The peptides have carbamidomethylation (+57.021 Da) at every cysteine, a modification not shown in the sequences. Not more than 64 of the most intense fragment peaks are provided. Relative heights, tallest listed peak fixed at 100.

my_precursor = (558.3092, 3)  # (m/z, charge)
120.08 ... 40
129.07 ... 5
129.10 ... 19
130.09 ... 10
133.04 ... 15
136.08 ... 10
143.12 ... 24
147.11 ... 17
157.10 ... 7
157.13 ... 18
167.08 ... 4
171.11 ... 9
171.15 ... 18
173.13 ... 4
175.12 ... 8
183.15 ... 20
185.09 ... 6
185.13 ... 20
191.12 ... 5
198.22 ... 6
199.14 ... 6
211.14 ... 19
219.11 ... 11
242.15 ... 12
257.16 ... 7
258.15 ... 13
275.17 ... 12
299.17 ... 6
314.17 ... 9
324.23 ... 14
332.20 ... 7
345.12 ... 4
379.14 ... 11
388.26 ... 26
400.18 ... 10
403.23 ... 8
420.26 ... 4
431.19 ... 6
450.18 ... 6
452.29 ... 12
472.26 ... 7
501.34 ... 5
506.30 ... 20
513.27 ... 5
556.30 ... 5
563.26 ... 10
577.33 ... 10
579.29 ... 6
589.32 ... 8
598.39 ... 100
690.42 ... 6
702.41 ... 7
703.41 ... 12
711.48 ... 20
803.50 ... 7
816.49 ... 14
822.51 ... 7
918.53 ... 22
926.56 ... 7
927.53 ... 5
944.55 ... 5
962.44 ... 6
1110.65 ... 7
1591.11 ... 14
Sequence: IAFACPSSQLPILQK - 99%
Mods: only the fixed ones | Elemental formula: C76H125N19O21S | Calculated mass: 1671.9018 Da | Precursor mass error: +2.4 ppm | Explained intensity: 66% | Neutral mass: 1671.906 Da
Ions assigned: {"y1": 147.11, "y2": 275.17, "y3": 388.26, "y4": 501.34, "y5": 598.39, "y6": 711.48, "y8": 926.56, "y10": 1110.65, "b2": 185.13, "b3": 332.20, "b4": 403.23, "b5": 563.26, "b9": 962.44, "y1-H2O": 129.10, "y1-NH3": 130.09, "y2-H2O": 257.16, "y2-NH3": 258.15, "y7-NH3": 822.51, "a2": 157.13, "internal PS-CO": 157.10, "internal PS-H2O": 167.08, "internal LP-CO": 183.15, "internal PS": 185.09, "internal AF-CO": 191.12, "internal LP": 211.14, "internal AF": 219.11, "internal QL": 242.15, "internal LPI": 324.23, "internal CPS": 345.12, "internal FAC": 379.14, "internal PSSQ": 400.18, "internal AFAC": 450.18, "internal QLPI": 452.29, "internal PSSQL": 513.27, "imm(F)": 120.08, "imm(C(cam))": 133.04}
Probably mixed in: VVDLLAPYVK [z=2] - b2 199.14, b3 314.17, y4 506.30, y5 577.33, y6 690.42, y7 803.50, y8 918.53

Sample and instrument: Sample organism: Schistosoma mansoni. Conditions of this sample: material: esophageal fragment; time: adult, 45 days after mouse infection. enzyme=trypsin.